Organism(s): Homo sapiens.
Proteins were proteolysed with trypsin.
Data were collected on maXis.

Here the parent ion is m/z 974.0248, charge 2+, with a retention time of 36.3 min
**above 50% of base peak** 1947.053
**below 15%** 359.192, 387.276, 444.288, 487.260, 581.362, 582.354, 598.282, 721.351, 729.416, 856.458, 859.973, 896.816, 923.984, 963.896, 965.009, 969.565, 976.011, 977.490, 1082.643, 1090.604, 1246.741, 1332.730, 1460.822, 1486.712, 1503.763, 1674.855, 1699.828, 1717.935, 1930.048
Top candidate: TQSGLQSYLLQFHGLVR
Confidence: 0.99
Elemental formula: C88H139N25O25
Calculated monoisotopic mass: 1946.0374 Da
Precursor mass error: -1.2 ppm
Cleavages seen: 8 of 16
Protein: Endothelial protein C receptor (PROCR, Q9UNN8)
Position in protein: 82-98
Taxon: Homo sapiens
Precursor neutral mass: 1946.035 Da
Order not shown by the fragments: T1-Q2, S3-L5, S7-Y8, L10-F12, L15-R17
Peaks accounted for:
precursor: 1947.053
y8: 969.565
y15: 1717.935
precursor-H2O^2+: 965.009
y4: 444.288
y9: 1082.643
y12: 1460.822
y11: 1332.730
b13: 1503.763
b6-NH3: 598.282
y5: 581.362
b13-NH3: 1486.712
b5: 487.260
y3: 387.276